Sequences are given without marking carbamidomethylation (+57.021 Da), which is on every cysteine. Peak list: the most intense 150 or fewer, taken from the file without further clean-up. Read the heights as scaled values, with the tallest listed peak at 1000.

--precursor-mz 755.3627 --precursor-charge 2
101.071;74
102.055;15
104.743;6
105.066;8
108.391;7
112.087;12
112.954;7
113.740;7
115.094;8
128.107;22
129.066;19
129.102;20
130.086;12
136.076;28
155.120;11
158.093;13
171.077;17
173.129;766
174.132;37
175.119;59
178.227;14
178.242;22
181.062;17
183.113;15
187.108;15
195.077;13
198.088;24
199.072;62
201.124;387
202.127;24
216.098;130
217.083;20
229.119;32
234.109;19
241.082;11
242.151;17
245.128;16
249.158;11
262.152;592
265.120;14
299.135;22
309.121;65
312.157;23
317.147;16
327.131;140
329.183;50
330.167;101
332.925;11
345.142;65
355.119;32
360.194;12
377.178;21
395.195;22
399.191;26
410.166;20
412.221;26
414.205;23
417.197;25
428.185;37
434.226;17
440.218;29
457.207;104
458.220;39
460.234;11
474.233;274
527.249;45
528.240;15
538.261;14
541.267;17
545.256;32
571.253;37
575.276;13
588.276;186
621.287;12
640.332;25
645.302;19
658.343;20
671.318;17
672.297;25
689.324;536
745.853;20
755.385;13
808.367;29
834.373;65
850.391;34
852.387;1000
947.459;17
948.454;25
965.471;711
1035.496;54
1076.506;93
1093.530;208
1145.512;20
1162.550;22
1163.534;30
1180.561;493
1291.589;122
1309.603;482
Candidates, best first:
  TVESQLYTNPDSR (prob. 0.99)
Mods: none
Formula: C63H100N18O25
Calculated mass: 1508.7107 Da
Error: +0.1 ppm
Share of listed intensity explained: 89%
Bonds covered: 11 of 12
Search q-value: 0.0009
Taxon: Homo sapiens
Precursor neutral mass: 1508.711 Da
Ion assignments:
175.119	y1
262.152	y2
377.178	y3
474.233	y4
588.276	y5
689.324	y6
852.387	y7
965.471	y8
1093.530	y9
1180.561	y10
1309.603	y11
201.124	b2
330.167	b3
417.197	b4
545.256	b5
658.343	b6
158.093	y1-NH3
245.128	y2-NH3
457.207	y4-NH3
571.253	y5-NH3
671.318	y6-H2O
672.297	y6-NH3
834.373	y7-H2O
947.459	y8-H2O
948.454	y8-NH3
1076.506	y9-NH3
538.261	y9-H2O^2
1162.550	y10-H2O
1163.534	y10-NH3
1291.589	y11-H2O
183.113	b2-H2O
312.157	b3-H2O
399.191	b4-H2O
527.249	b5-H2O
640.332	b6-H2O
173.129	a2
198.088	internal SQ-H2O
199.072	internal ES-H2O
216.098	internal SQ
217.083	internal ES
229.119	internal VE
242.151	internal QL
265.120	internal YT
327.131	internal NPD
329.183	internal SQL
345.142	internal ESQ
101.071	imm(Q)
102.055	imm(E)
112.087	imm(R-NH3)
136.076	imm(Y)
174.132	a2 M+1
202.127	b2 M+1

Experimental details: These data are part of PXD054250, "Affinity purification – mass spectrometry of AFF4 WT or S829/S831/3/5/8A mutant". In terms of species, the sample is from Homo sapiens. Recorded for this sample: strain: HEK293T; material: cells; treatment: insulin; dose: 100 nM; time: 30 min; extract: anti-FLAG immunoprecipitation. The protease here was trypsin. Instrument for these spectra: Orbitrap Fusion Lumos. These are deconvoluted peaks, so an ion of higher charge, the precursor included, can appear at its 1+ m/z.